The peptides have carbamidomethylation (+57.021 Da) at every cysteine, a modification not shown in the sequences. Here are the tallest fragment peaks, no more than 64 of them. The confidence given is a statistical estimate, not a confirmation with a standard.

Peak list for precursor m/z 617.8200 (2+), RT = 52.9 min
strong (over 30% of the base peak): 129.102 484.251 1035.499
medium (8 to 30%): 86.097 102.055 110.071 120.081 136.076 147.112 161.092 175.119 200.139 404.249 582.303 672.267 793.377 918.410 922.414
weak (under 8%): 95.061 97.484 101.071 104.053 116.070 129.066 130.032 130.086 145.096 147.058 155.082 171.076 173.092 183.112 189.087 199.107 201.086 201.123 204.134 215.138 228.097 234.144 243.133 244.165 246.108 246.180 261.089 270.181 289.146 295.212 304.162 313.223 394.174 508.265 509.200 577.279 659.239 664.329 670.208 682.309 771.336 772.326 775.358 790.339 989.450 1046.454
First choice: AKLQ[+0.9840]EMESAVK
Est. probability: 0.99
Modified residues: deamidation on Q4
Theoretical neutral mass: 1233.6275 Da
Mass error: -1.7 ppm
Cleavages seen: 9 of 10
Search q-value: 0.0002
Protein match: Myosin-9 (Myh9, Q8VDD5)
Residues: 1792-1802
Order taken from the database: M6-E7
Peak labels: imm L/I 86.097; imm E 102.055; imm M 104.053; y1-H2O 129.102; y1-NH3 130.086; y1 147.112; b2-NH3 183.112; b2 200.139; y2 246.180; b3-H2O 295.212; b3 313.223; y4 404.249; y10++ 582.303; y6 664.329; y7-H2O 775.358; y7 793.377; b8 918.410; y8 922.414; b9 989.450; y9 1035.499

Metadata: The sample was obtained from Mus musculus. Anti-Anks3 immunoprecipitation with Protein G magnetic beads; SDS-PAGE, 75 kDa band excised, in-gel reduction, alkylation and trypsin digestion; nanoACQUITY C18 nanoLC, Orbitrap HCD MS/MS, label-free quantitation, triplicate injections. The sample: strain: Pkd1 flox/flox; Pax8rtTA; TetOCre; material: primary kidney cell culture; extract: anti-Anks3 immunoprecipitate, 75 kDa gel band. Protein cleavage by trypsin. Instrument = Q Exactive Plus.